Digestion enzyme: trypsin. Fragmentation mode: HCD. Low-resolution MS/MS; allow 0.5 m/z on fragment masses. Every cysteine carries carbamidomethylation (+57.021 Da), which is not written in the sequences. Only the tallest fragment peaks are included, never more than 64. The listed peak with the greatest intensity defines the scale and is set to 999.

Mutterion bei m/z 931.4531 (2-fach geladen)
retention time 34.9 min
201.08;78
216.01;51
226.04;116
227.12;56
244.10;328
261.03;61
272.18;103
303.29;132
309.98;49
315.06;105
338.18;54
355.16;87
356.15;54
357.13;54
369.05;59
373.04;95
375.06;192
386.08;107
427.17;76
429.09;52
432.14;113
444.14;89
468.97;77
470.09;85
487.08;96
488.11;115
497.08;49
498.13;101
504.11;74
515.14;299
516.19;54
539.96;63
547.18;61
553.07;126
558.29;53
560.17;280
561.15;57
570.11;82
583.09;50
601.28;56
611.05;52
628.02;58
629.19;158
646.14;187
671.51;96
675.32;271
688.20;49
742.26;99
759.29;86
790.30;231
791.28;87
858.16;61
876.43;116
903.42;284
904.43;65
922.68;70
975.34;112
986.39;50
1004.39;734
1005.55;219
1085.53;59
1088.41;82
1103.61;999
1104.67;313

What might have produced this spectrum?
AAENEMIVTLDDQERK, secure

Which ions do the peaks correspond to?
y2 (303.29), y3 (432.14), y4 (560.17), y5 (675.32), y6 (790.30), y7 (903.42), y8 (1004.39), y9 (1103.61), b3 (272.18), b4 (386.08), b5 (515.14), b6 (646.14), b7 (759.29), y8-H2O (986.39), y9-H2O (1085.53), b4-NH3 (369.05), b5-H2O (497.08), b5-NH3 (498.13), b6-NH3 (629.19), b7-NH3 (742.26), a3 (244.10), a5 (487.08), b5 iso1 (516.19), y4 iso1 (561.15), y6 iso1 (791.28), y7 iso1 (904.43), y8 iso1 (1005.55), y9 iso1 (1104.67)

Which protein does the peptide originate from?
Phenylalanine--tRNA ligase beta subunit (pheT, P17922), residues 290 to 305.

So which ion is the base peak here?
At m/z 1103.61: y9, corresponding to the last 9 residues (VTLDDQERK), charge 1+.

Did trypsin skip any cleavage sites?
Yes, 1; the enzyme did not cut after R15.

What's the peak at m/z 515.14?
The peak at m/z 515.14 is b5: the first 5 residues (AAENE), charge 1+.